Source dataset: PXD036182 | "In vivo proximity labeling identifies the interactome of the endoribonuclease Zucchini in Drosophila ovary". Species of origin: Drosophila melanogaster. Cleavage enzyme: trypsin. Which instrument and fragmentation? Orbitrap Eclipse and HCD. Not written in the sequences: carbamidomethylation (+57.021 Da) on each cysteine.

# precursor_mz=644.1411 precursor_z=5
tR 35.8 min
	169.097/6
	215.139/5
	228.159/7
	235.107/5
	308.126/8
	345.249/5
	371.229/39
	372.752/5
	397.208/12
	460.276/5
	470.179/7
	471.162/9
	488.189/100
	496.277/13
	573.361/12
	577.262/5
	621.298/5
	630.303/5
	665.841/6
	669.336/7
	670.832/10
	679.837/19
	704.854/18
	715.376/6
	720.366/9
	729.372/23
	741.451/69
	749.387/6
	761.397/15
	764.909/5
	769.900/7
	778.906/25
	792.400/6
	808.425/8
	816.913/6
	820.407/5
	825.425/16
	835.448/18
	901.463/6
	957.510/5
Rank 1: EGKPRKVCGCSVVVIKDFGEETPALDVVK - 90%
Modified residues: only the fixed ones
Formula: C140H234N38O44S2
Theoretical neutral mass: 3215.6683 Da
Precursor error: +0.3 ppm
Intensity explained: 54%
Bonds covered: 11 of 28
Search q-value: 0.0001
From protein: Small ribosomal subunit protein eS12 (RpS12, P80455)
Protein positions: 104-132
Stretches of unproven order: E1-S11, K16-E20, P23-A24, V27-K29
Annotated peaks: y3 (345.249) | y4 (460.276) | y5 (573.361) | y7 (741.451) | y7(2+) (371.229) | b11(2+) (630.303) | b12(2+) (679.837) | b13(2+) (729.372) | b14(2+) (778.906) | b15(2+) (835.448) | b20(3+) (749.387) | b21(3+) (792.400) | b11-H2O(2+) (621.298) | b12-H2O(2+) (670.832) | b13-H2O(2+) (720.366) | b14-H2O(2+) (769.900) | int(PA) (169.097) | int(PALD) (397.208) | int(PALDV) (496.277)